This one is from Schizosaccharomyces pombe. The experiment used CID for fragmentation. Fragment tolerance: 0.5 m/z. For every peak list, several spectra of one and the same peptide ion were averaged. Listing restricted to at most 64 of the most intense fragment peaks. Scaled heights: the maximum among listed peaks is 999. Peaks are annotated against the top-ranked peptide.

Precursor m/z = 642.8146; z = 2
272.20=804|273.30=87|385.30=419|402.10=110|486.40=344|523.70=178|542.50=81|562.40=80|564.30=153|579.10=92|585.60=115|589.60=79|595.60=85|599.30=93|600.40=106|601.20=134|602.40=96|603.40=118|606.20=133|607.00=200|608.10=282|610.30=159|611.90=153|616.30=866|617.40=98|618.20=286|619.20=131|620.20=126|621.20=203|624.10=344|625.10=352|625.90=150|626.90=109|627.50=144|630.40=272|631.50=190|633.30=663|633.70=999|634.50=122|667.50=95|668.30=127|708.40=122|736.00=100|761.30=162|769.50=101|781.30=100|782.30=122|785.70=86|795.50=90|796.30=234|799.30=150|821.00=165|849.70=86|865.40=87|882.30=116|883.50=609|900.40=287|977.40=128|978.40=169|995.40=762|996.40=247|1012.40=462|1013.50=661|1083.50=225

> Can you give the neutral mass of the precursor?
A neutral mass of 1283.615 Da follows from (m/z − 1.00728) × 2.

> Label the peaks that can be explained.
y2 272.20
y3 385.30
y4 486.40
y7 883.50
y8 1012.40
y9 1083.50
y9^2 542.50
b4 402.10
b7 799.30
b8 900.40
b9 1013.50
b6-H2O 618.20
b7-H2O 781.30
b7-NH3 782.30
b8-H2O 882.30
precursor-H2O^2 633.70
b6-H2O M+1 619.20

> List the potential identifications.
NSAESFYTIPR (0.99)

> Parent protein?
20S-pre-rRNA D-site endonuclease nob1 (nob1, Q9UTK0), residues 24 to 34.

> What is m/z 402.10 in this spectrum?
Identity of m/z 402.10: b4 - the first 4 residues (NSAE), charge 1+.

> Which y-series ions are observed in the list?
y2, y3, y4, y7, y8 and y9.

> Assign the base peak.
m/z: 633.70 | Ion: precursor-H2O^2 | Description: the whole peptide after loss of water